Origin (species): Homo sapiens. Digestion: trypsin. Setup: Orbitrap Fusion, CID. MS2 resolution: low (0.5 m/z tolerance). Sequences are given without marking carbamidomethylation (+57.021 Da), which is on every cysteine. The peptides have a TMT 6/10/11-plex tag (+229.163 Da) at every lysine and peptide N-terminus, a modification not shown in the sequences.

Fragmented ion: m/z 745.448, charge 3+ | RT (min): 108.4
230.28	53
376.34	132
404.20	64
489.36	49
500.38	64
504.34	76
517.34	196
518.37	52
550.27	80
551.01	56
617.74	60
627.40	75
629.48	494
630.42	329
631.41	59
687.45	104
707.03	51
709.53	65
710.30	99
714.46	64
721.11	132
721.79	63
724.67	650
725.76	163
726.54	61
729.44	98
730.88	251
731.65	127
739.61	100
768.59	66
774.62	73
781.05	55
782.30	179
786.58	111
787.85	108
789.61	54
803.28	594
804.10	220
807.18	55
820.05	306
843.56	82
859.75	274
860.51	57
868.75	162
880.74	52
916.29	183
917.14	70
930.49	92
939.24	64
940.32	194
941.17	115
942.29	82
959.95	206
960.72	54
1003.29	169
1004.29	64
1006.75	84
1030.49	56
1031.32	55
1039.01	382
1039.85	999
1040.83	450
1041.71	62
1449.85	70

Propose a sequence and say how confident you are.
SSLIGVGYTQTLRPGVK
How sure: firm, 99%

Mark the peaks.
y1 = 376.34 | b2 = 404.20 | a3 = 489.36 | b3 = 517.34 | b3 M+1 = 518.37 | y4 = 629.48 | b5 = 687.45 | prec-H2O^3 = 739.61 | y12^2 = 774.62 | b6 = 786.58 | y13^2 = 803.28 | b7 = 843.56 | y14^2 = 859.75 | y15^2 = 916.29 | b16^2 = 930.49 | y16^2 = 959.95 | b8 = 1006.75 | b12 = 1449.85

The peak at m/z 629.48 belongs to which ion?
At m/z 629.48 the ion is y4, which denotes the last 4 residues (PGVK), charge 1+.

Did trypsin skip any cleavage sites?
Missed cleavages: none.

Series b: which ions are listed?
b2, b3, b5, b6, b7, b8, b12 and b16.